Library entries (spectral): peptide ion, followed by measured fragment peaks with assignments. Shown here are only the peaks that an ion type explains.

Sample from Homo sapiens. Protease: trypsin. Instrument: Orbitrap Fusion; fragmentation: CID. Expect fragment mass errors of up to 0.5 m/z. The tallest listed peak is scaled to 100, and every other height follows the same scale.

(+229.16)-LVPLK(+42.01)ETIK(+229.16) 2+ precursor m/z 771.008
315.29 9 a1
343.21 31 b1
376.38 20 y1
414.35 8 a2
442.27 42 b2
489.33 6 y2
550.44 4 y7 2+
590.35 12 y3
599.89 5 y8 2+
652.49 5 b4
701.61 8 y4-H2O
719.60 8 y4
822.48 6 b5
889.52 7 y5
951.65 10 b6
1099.89 100 y7
1165.61 10 b8
1198.97 17 y8
Probability correct: 0.99